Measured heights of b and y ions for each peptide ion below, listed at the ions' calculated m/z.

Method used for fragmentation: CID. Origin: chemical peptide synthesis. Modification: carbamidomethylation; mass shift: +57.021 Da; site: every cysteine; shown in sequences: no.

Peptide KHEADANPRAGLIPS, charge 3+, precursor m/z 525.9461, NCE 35
198.106,1 [b3^2+]
203.103,103 [y2]
266.161,1 [b2]
291.138,1 [b5^2+]
316.187,5 [y3]
326.656,1 [b6^2+]
357.219,1 [y7^2+]
383.678,2 [b7^2+]
395.204,1 [b3]
405.745,1 [y8^2+]
429.271,1 [y4]
462.767,1 [y9^2+]
466.241,1 [b4]
486.292,2 [y5]
498.285,3 [y10^2+]
510.254,2 [b9^2+]
545.773,1 [b10^2+]
557.329,1 [y6]
574.284,1 [b11^2+]
581.268,3 [b5]
591.317,1 [y12^2+]
630.826,16 [b12^2+]
652.305,1 [b6]
655.839,1 [y13^2+]
687.368,999 [b13^2+]
713.430,1 [y7]
724.368,6 [y14^2+]
766.348,1 [b7]
810.483,1 [y8]
924.526,1 [y9]
995.563,1 [y10]
1019.502,1 [b9]
1090.539,1 [b10]
1110.590,1 [y11]

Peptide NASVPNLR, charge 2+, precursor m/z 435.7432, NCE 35
175.119,8 [y1]
186.087,280 [b2]
250.153,11 [y4^2+]
273.119,53 [b3]
288.203,3 [y2]
299.687,5 [y5^2+]
343.203,8 [y6^2+]
372.188,208 [b4]
378.722,42 [y7^2+]
402.246,13 [y3]
469.241,3 [b5]
499.299,999 [y4]
583.283,3 [b6]
598.367,220 [y5]
685.399,717 [y6]
696.367,6 [b7]
756.436,8 [y7]

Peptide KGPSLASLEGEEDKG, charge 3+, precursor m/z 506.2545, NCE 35
142.092,1 [b3^2+]
160.084,1 [y3^2+]
186.124,7 [b2]
204.134,32 [y2]
224.606,5 [y4^2+]
242.150,7 [b5^2+]
277.668,16 [b6^2+]
283.176,2 [b3]
289.127,22 [y5^2+]
317.638,231 [y6^2+]
319.161,119 [y3]
321.184,34 [b7^2+]
370.208,28 [b4]
377.727,208 [b8^2+]
382.159,126 [y7^2+]
438.701,91 [y8^2+]
442.248,844 [b9^2+]
448.204,250 [y4]
470.759,236 [b10^2+]
483.293,85 [b5]
517.735,32 [y10^2+]
535.280,297 [b11^2+]
554.330,124 [b6]
574.278,5 [y11^2+]
577.246,156 [y5]
599.801,90 [b12^2+]
634.268,999 [y6]
641.362,219 [b7]
657.315,219 [b13^2+]
666.320,17 [y13^2+]
694.831,55 [y14^2+]
721.362,747 [b14^2+]
754.446,306 [b8]
763.310,337 [y7]
876.395,16 [y8]
883.488,160 [b9]
940.510,22 [b10]
963.427,11 [y9]
1034.464,2 [y10]
1069.552,2 [b11]
1198.595,1 [b12]
1313.622,4 [b13]

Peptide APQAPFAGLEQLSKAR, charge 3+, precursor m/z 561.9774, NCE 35
169.097,15 [b2]
175.119,5 [y1]
231.145,1 [y4^2+]
246.156,6 [y2]
287.687,2 [y5^2+]
297.156,50 [b3]
351.716,17 [y6^2+]
368.193,111 [b4]
374.251,10 [y3]
416.238,11 [y7^2+]
461.283,32 [y4]
465.246,3 [b5]
472.780,6 [y8^2+]
501.291,41 [y9^2+]
536.809,43 [y10^2+]
574.367,19 [y5]
610.343,32 [y11^2+]
612.314,10 [b6]
658.870,999 [y12^2+]
683.351,9 [b7]
694.388,686 [y13^2+]
702.426,22 [y6]
719.888,7 [b14^2+]
740.373,12 [b8]
755.407,6 [b15^2+]
758.418,645 [y14^2+]
806.944,36 [y15^2+]
831.468,12 [y7]
853.457,8 [b9]
944.552,3 [y8]
982.499,10 [b10]
1001.574,6 [y9]
1072.611,4 [y10]
1110.558,5 [b11]
1219.679,1 [y11]
1223.642,1 [b12]
1310.674,1 [b13]
1316.732,2 [y12]

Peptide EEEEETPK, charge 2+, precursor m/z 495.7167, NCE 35
147.113,14 [y1]
244.166,418 [y2]
259.092,271 [b2]
302.153,8 [y5^2+]
345.213,999 [y3]
366.674,194 [y6^2+]
388.135,133 [b3]
431.195,34 [y7^2+]
474.256,651 [y4]
517.178,12 [b4]
603.298,396 [y5]
646.220,36 [b5]
732.341,136 [y6]
747.268,30 [b6]
844.321,8 [b7]
861.384,15 [y7]

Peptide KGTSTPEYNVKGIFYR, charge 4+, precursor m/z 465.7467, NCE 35
144.089,3 [b3^2+]
175.119,61 [y1]
186.124,18 [b2]
238.129,52 [b5^2+]
243.129,44 [y3^2+]
261.822,14 [y6^3+]
286.656,26 [b6^2+]
287.171,25 [b3]
294.845,13 [y7^3+]
299.671,20 [y4^2+]
328.182,41 [y5^2+]
338.182,60 [y2]
351.177,101 [b7^2+]
374.203,57 [b4]
387.213,125 [y9^3+]
392.229,66 [y6^2+]
402.544,51 [b11^3+]
421.551,69 [b12^3+]
430.228,51 [y10^3+]
432.709,51 [b8^2+]
441.763,108 [y7^2+]
459.245,15 [b13^3+]
462.579,3 [y11^3+]
475.251,443 [b5]
485.251,170 [y3]
496.261,43 [y12^3+]
498.785,147 [y8^2+]
508.268,17 [b14^3+]
525.272,29 [y13^3+]
539.264,49 [b10^2+]
558.954,23 [y14^3+]
562.623,21 [b15^3+]
572.304,46 [b6]
580.317,920 [y9^2+]
598.335,50 [y4]
603.312,124 [b11^2+]
631.822,79 [b12^2+]
644.838,362 [y10^2+]
655.356,258 [y5]
688.364,54 [b13^2+]
693.364,999 [y11^2+]
701.346,49 [b7]
743.888,4 [y12^2+]
783.451,21 [y6]
787.404,3 [y13^2+]
843.430,9 [b15^2+]
864.410,3 [b8]
866.439,1 [y15^2+]
882.520,6 [y7]
978.453,2 [b9]
996.562,1 [y8]
1077.521,3 [b10]

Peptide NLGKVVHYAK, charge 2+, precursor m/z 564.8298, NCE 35
218.150,168 [y2]
228.134,338 [b2]
285.156,173 [b3]
306.197,13 [b6^2+]
309.174,32 [y5^2+]
358.708,19 [y6^2+]
374.727,70 [b7^2+]
381.213,385 [y3]
413.251,94 [b4]
422.756,62 [y7^2+]
451.266,824 [y8^2+]
456.259,188 [b8^2+]
491.777,355 [b9^2+]
507.808,485 [y9^2+]
512.319,406 [b5]
518.272,443 [y4]
611.388,232 [b6]
617.341,513 [y5]
716.409,963 [y6]
748.446,400 [b7]
844.504,167 [y7]
901.525,999 [y8]
911.510,279 [b8]
982.547,411 [b9]
1014.609,6 [y9]

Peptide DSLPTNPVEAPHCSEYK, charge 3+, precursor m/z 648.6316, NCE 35
203.066,4 [b2]
310.176,5 [y2]
316.150,30 [b3]
412.174,2 [y6^2+]
413.203,3 [b4]
439.219,1 [y3]
460.700,2 [y7^2+]
496.219,12 [y8^2+]
514.251,4 [b5]
526.251,1 [y4]
560.740,3 [y9^2+]
610.274,7 [y10^2+]
628.294,10 [b6]
658.801,25 [y11^2+]
686.281,2 [y5]
715.822,21 [y12^2+]
725.346,1 [b7]
753.338,2 [b14^2+]
766.346,27 [y13^2+]
814.872,999 [y14^2+]
824.415,2 [b8]
871.414,28 [y15^2+]
899.391,3 [b16^2+]
920.393,6 [y7]
953.457,3 [b9]
991.430,1 [y8]
1024.495,1 [b10]
1120.473,2 [y9]
1121.547,2 [b11]
1219.541,1 [y10]

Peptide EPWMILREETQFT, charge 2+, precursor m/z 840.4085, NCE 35
267.134,127 [y2]
395.193,196 [y3]
413.182,16 [b3]
496.240,104 [y4]
512.259,7 [y8^2+]
528.271,53 [b8^2+]
544.222,43 [b4]
592.792,29 [b9^2+]
625.283,324 [y5]
634.321,237 [y10^2+]
643.316,49 [b10^2+]
657.307,78 [b5]
707.345,600 [b11^2+]
727.361,91 [y11^2+]
754.325,117 [y6]
770.391,102 [b6]
775.887,51 [y12^2+]
780.879,999 [b12^2+]
910.427,252 [y7]
926.492,96 [b7]
1023.511,222 [y8]
1055.534,72 [b8]
1136.595,90 [y9]
1184.577,218 [b9]
1267.635,209 [y10]
1285.625,124 [b10]
1413.683,292 [b11]
1453.714,10 [y11]
1560.752,2 [b12]

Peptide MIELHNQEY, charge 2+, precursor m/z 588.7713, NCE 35
182.081,95 [y1]
245.132,142 [b2]
311.124,37 [y2]
312.662,2 [b5^2+]
369.684,2 [b6^2+]
374.174,68 [b3]
433.713,55 [b7^2+]
439.182,12 [y3]
466.709,30 [y7^2+]
487.258,30 [b4]
498.234,999 [b8^2+]
523.251,44 [y8^2+]
553.225,44 [y4]
624.317,65 [b5]
690.284,65 [y5]
738.360,37 [b6]
803.368,100 [y6]
866.419,228 [b7]
932.411,393 [y7]
995.461,400 [b8]
1045.495,49 [y8]

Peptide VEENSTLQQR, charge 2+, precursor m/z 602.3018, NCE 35
175.119,53 [y1]
229.118,413 [b2]
303.178,428 [y2]
323.188,3 [y5^2+]
358.161,180 [b3]
366.704,22 [y6^2+]
423.725,54 [y7^2+]
431.236,811 [y3]
472.204,239 [b4]
488.246,517 [y8^2+]
544.320,999 [y4]
552.768,230 [y9^2+]
559.236,235 [b5]
645.368,554 [y5]
660.284,138 [b6]
732.400,490 [y6]
773.368,208 [b7]
846.443,668 [y7]
901.426,218 [b8]
975.485,969 [y8]
1029.485,137 [b9]
1104.528,24 [y9]